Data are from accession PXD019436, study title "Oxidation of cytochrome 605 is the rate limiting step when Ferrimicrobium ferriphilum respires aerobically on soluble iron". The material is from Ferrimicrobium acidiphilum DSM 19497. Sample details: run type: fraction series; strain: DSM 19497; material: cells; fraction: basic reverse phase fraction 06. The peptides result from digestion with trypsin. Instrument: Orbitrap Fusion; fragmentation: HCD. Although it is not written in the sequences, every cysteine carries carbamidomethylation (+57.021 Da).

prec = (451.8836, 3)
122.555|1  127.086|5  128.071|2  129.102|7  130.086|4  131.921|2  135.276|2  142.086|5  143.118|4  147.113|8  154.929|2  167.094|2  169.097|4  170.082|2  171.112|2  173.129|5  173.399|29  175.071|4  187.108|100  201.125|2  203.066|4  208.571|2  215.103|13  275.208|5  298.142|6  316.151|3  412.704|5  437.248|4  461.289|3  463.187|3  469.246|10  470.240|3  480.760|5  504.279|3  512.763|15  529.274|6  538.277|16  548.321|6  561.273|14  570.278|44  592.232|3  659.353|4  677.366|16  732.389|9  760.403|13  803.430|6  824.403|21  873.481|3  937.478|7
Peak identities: y(1) +K at 147.113, y(2) +K at 275.208, y(3) +W at 461.289, y(4) +S at 548.321, y(5) +E at 677.366, y(6) +M[Oxidation] at 824.403, y(6)(2+) at 412.704, y(7) +L at 937.478, y(7)(2+) at 469.246, y(8)(2+) +S at 512.763, y(9)(2+) +D at 570.278, b(2) +DV at 215.103, y(1)-18 at 129.102, y(1)-17 at 130.086, y(5)-18 at 659.353, y(6)-64 at 760.403, y(7)-64 at 873.481, y(7)-64(2+) at 437.248, y(8)-64(2+) at 480.760, y(9)-64(2+) at 538.277, y(9)-18(2+) at 561.273, a(2) at 187.108, SL-28 internal at 173.129, DS-28 internal at 175.071, SL internal at 201.125, DS internal at 203.066, DSL-18 internal at 298.142, DSL internal at 316.151, DSLM[Oxidation] internal at 463.187
Matches: {"DVDSLM[Oxidation]ESWKK": "firm"}
Modifications: oxidation on M6; Calculated monoisotopic mass: 1352.6282 Da; Precursor error: +0.6 ppm; Explained intensity: 79%; Backbone bonds with an ion: 9 of 10; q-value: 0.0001; Neutral mass: 1352.629 Da; Residues whose order the peaks leave open: D1-V2